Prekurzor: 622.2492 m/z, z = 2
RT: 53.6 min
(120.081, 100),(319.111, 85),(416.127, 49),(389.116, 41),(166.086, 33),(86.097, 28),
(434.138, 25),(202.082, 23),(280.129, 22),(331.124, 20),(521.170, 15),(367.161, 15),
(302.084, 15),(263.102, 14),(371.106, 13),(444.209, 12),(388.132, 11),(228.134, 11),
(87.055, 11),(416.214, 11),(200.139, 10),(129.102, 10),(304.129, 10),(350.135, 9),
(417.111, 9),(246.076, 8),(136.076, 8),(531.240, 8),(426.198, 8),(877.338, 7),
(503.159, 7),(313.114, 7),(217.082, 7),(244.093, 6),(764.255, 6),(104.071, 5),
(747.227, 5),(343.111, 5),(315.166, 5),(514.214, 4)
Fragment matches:
- 166.086: y(1) +F
- 280.129: y(2) +N
- 202.082: b(2) +SN
- 315.166: b(3) +L
- 531.240: b(5) +SE
- 263.102: y(2)-NH3
- 514.214: b(5)-NH3
- 313.114: internal SEN-H2O
- 331.124: internal SEN
- 444.209: internal NLSE
- 86.097: imm. L/I
- 87.055: imm. N
- 120.081: imm. F
Candidate: SNLSENTCDNF - very strong
Modified residues: none; Chemical formula: C49H74N14O22S; Monoisotopic mass: 1242.4823 Da; Mass error: +1.3 ppm; Share of listed intensity explained: 41%; Bond coverage: 5 of 10; Source protein: Cation channel sperm-associated protein 4 (CATSPER4, Q7RTX7); Protein positions: 367-377; Neutral mass: 1242.484 Da; Stretches of unproven order: S1-N2, S4-E5, N6-D9

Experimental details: The study covers Homo sapiens and Human immunodeficiency virus 1. The study examines how HLA-C*12:02-restricted CD8+ T cells select an HIV-1 Pol escape mutant (PolV472A) and how KIR2DL2+ NK cells recognise cells infected with it. HLA class I immunopeptidomes were profiled from CD4.221-C*12:02 cells infected with wild-type NL4-3 or the PolV472A mutant virus, each sample split into odd and even HPLC fraction pools. Recorded for this sample: strain: CD4.221-C*12:02; material: B lymphoblastoid cells; treatment: HIV-1 NL4-3 PolV472A infection; genotype: virus Pol V472A mutant; time: 3 days post infection; extract: HLA class I peptides (W6/32 immunoprecipitation); fraction: odd fraction pool. The workflow contained no protease digestion step. Instrument used: Q Exactive HF.